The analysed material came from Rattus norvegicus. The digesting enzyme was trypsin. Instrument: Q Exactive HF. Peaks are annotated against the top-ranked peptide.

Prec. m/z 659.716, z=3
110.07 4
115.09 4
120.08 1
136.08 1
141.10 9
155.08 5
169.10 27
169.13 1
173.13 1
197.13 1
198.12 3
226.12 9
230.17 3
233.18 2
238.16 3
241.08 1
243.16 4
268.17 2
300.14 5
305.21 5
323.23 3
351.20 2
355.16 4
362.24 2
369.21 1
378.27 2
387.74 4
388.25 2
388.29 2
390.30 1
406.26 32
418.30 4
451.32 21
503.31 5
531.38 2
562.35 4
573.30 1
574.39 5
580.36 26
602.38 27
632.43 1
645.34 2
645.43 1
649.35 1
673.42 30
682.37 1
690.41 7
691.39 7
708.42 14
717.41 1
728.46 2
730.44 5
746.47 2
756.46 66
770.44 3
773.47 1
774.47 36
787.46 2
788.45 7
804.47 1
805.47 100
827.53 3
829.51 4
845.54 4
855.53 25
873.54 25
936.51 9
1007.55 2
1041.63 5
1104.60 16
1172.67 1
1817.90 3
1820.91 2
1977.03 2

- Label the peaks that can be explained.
  805.47 y4; 756.46 b5-H2O; 774.47 b5; 406.26 b1; 673.42 b4; 602.38 b3; 169.10 int(PA); 580.36 y2; 873.54 b6; 855.53 b6-H2O; 451.32 y1; 1104.60 y7; 708.42 y3; 936.51 y5; 141.10 int(PA-CO); 226.12 int(PQ); 788.45 y4-NH3; 691.39 y3-NH3; 690.41 y3-H2O; 300.14 int(PAM); 1041.63 b8; 305.21 tag ion; 503.31 b2; 574.39 a3; 355.16 int(PQE); 845.54 a6; 562.35 y2-H2O; 198.12 int(PQ-CO); 787.46 y4-H2O; 746.47 a5; 1007.55 y6; 268.17 int(PVA); 378.27 a1; 197.13 int(PV); 369.21 int(PVAT); 169.13 int(PV-CO); 645.43 a4; 1172.67 b9

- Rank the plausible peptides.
  (tmtpro)-TPVATVPAMPQEK(tmtpro) (almost certain)

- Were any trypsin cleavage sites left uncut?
  None.

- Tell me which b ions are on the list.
  b1, b2, b3, b4, b5, b6, b8 and b9.

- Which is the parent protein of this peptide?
  Ribosome-binding protein 1 (Rrbp1, F1M853), residues 119 to 131 (other genes whose proteins hold it: 1).

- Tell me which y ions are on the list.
  y1, y2, y3, y4, y5, y6 and y7.